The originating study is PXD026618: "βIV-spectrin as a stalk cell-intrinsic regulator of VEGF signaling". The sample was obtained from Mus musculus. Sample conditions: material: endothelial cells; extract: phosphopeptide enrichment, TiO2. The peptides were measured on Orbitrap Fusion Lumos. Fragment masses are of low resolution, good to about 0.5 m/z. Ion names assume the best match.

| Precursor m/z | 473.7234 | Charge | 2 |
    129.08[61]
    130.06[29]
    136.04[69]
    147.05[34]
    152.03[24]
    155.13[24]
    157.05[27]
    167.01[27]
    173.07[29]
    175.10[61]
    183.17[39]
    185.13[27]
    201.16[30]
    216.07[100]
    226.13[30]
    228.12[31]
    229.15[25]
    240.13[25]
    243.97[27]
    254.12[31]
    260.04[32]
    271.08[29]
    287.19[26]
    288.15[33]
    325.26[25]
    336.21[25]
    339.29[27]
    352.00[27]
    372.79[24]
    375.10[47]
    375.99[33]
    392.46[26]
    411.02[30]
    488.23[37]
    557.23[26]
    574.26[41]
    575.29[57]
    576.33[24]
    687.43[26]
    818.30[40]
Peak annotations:
  136.04 imm(Y)
  175.10 y1
  129.08 b2
  375.10 y3
  818.30 y6
  488.23 y4
  288.15 y2
  271.08 y2-NH3
  157.05 y1-H2O
  557.23 y5-H3PO4
Peptide candidates:
  GAYS(ph)LSIR | 0.65
  GAY(ph)SLSIR | 0.30
Localization is not certain.
Neutral mass: 945.432 Da